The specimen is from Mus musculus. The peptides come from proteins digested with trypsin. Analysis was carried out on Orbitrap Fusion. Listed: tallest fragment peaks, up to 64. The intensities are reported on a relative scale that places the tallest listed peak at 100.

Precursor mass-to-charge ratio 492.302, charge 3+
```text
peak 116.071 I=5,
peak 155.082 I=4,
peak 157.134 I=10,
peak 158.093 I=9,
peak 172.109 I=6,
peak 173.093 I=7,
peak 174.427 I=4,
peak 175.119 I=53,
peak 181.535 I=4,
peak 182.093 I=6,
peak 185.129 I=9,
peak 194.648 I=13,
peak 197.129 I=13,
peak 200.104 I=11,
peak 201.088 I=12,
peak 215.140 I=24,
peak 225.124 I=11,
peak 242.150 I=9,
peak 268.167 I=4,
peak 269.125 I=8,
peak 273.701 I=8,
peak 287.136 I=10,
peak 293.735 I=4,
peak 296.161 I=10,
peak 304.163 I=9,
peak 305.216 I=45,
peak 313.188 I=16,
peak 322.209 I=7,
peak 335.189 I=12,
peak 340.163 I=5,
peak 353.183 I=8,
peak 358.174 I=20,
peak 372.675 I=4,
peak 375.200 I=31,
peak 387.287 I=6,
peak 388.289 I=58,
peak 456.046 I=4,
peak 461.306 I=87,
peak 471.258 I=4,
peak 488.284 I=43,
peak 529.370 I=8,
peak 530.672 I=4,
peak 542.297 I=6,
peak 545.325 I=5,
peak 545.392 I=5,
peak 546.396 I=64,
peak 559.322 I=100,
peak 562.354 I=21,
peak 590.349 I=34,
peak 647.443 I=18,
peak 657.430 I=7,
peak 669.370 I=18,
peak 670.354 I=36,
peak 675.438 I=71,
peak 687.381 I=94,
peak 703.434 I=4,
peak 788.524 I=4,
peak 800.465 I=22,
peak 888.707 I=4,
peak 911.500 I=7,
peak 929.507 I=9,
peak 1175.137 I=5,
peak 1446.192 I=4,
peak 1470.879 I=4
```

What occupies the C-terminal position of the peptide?
Arginine, R.

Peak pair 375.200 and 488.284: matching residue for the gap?
Observed 113.084, residue mass 113.084, matched to leucine or isoleucine (L/I).

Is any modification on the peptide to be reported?
Yes. Modification(s): a TMTpro tag on K2.

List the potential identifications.
LK(+304.21)ELQAIAER - near certain

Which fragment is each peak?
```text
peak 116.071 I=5 [n/a],
peak 155.082 I=4 [n/a],
peak 157.134 I=10 [internal-AI-CO],
peak 158.093 I=9 [y1-NH3],
peak 172.109 I=6 [internal-QA-CO],
peak 173.093 I=7 [internal-AE-CO],
peak 174.427 I=4 [n/a],
peak 175.119 I=53 [y1],
peak 181.535 I=4 [n/a],
peak 182.093 I=6 [n/a],
peak 185.129 I=9 [internal-AI],
peak 194.648 I=13 [n/a],
peak 197.129 I=13 [n/a],
peak 200.104 I=11 [internal-QA],
peak 201.088 I=12 [internal-AE],
peak 215.140 I=24 [n/a],
peak 225.124 I=11 [n/a],
peak 242.150 I=9 [internal-LQ],
peak 268.167 I=4 [n/a],
peak 269.125 I=8 [n/a],
peak 273.701 I=8 [b2²⁺],
peak 287.136 I=10 [y2-NH3],
peak 293.735 I=4 [n/a],
peak 296.161 I=10 [n/a],
peak 304.163 I=9 [y2],
peak 305.216 I=45 [whole tag],
peak 313.188 I=16 [internal-LQA],
peak 322.209 I=7 [n/a],
peak 335.189 I=12 [y6-H2O²⁺],
peak 340.163 I=5 [n/a],
peak 353.183 I=8 [n/a],
peak 358.174 I=20 [y3-NH3],
peak 372.675 I=4 [n/a],
peak 375.200 I=31 [y3],
peak 387.287 I=6 [n/a],
peak 388.289 I=58 [n/a],
peak 456.046 I=4 [n/a],
peak 461.306 I=87 [n/a],
peak 471.258 I=4 [y4-NH3],
peak 488.284 I=43 [y4],
peak 529.370 I=8 [b2-NH3],
peak 530.672 I=4 [n/a],
peak 542.297 I=6 [y5-NH3],
peak 545.325 I=5 [n/a],
peak 545.392 I=5 [n/a],
peak 546.396 I=64 [b2],
peak 559.322 I=100 [y5],
peak 562.354 I=21 [internal-K(+304.21)E],
peak 590.349 I=34 [n/a],
peak 647.443 I=18 [a3],
peak 657.430 I=7 [b3-H2O],
peak 669.370 I=18 [y6-H2O],
peak 670.354 I=36 [y6-NH3],
peak 675.438 I=71 [b3],
peak 687.381 I=94 [y6],
peak 703.434 I=4 [n/a],
peak 788.524 I=4 [b4],
peak 800.465 I=22 [y7],
peak 888.707 I=4 [n/a],
peak 911.500 I=7 [y8-H2O],
peak 929.507 I=9 [y8],
peak 1175.137 I=5 [n/a],
peak 1446.192 I=4 [n/a],
peak 1470.879 I=4 [n/a]
```

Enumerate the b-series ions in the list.
b2, b3 and b4.

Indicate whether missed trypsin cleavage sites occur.
1 altogether: after K2.

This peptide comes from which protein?
Voltage-gated potassium channel subunit beta-2 (Kcnab2, P62482), residues 289 to 298.

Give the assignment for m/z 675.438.
That peak, m/z 675.438, is b3: the first 3 residues (LKE), charge 1+.